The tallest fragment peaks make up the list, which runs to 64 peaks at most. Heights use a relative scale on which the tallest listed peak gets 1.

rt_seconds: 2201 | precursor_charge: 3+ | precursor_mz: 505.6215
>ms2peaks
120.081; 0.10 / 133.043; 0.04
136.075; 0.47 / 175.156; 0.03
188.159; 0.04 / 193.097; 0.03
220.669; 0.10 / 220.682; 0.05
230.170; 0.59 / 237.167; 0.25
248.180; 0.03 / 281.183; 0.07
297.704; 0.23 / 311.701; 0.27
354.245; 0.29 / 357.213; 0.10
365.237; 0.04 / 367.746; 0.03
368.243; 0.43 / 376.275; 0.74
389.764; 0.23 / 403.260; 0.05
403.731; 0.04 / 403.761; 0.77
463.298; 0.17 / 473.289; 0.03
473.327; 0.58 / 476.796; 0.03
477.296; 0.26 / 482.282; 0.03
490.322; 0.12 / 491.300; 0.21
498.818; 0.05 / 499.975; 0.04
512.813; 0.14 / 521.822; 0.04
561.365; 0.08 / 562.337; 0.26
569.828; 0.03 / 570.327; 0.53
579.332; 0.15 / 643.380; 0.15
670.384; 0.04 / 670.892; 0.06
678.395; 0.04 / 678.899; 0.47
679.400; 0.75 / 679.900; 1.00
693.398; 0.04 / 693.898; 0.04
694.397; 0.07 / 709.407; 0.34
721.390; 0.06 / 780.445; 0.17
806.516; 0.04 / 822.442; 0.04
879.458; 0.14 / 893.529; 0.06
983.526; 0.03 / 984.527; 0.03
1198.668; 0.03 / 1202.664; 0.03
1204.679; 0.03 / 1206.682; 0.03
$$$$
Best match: [+229.1629]-FIAC[+57.0215]TGYPK[+229.1629]
Assignment confidence: 0.99
Lower-ranked matches: none found
Molecular formula: C65[13C]8H113N13[15N]2O17S
Intensity explained: 27%
Bonds covered: 6 of 8
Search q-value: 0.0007
Protein match: DNA topoisomerase 1 (topA, A0ABX6NIU0)
Position in protein: 653-661
Taxon: Oceanidesulfovibrio marinus
Residues whose order the peaks leave open: F1-I2, A3-C4
Assignments:
* 376.275 = y1+
* 230.170 = cleaved tag
* 473.327 = y2+
* 136.075 = imm. Y
* 237.167 = y2++
* 879.458 = b6+
* 490.322 = b2+
* 120.081 = imm. F
* 721.390 = b4+
* 693.398 = a4+
* 822.442 = b5+
* 133.043 = imm. C(cam)

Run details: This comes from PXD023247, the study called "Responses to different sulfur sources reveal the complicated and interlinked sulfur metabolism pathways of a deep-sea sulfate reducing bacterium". Material from Oceanidesulfovibrio marinus was analysed. Experimental condition: run type: fraction series; strain: CS1; material: cells. Proteins were subjected to digestion with trypsin. The fragmentation method was HCD, and the measurements were made on Q Exactive Plus.